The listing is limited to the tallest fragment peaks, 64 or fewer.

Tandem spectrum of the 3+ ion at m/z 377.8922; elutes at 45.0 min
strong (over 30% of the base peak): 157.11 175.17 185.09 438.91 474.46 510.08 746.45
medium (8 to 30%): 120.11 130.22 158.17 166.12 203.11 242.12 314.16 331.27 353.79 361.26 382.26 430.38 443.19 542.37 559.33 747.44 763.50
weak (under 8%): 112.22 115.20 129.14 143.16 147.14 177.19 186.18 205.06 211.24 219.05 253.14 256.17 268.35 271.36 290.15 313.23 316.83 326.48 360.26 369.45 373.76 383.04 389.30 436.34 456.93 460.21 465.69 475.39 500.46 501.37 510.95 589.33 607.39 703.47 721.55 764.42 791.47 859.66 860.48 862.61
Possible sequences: {"LAALGFVERR": "99%"}
Formula: C51H86N16O13
Calculated mass: 1130.6560 Da
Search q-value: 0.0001
Neutral mass: 1130.655 Da
Labelled peaks:
immonium F: 120.11
y1-H2O or a2: 157.11
y2²⁺: 166.12
y1: 175.17
b2: 185.09
b3: 256.17
y2-H2O: 313.23
y2-NH3: 314.16
y2: 331.27
y5²⁺: 353.79
y6²⁺: 382.26
y7²⁺: 438.91
y3-NH3: 443.19
y3: 460.21
y8²⁺: 474.46
y9²⁺: 510.08
y4-NH3: 542.37
y4: 559.33
y6-NH3: 746.45
y6-NH3 M+1: 747.44
y6: 763.50
y6 M+1: 764.42

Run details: The analysed material came from Methylorubrum extorquens PA1. Conditions of this sample: strain: PA1; material: bacterial cells; setting: in planta (Arabidopsis thaliana phyllosphere). Proteins were subjected to digestion with trypsin. Spectra were recorded on Orbitrap Fusion using HCD fragmentation. Expect fragment mass errors of up to 0.5 m/z.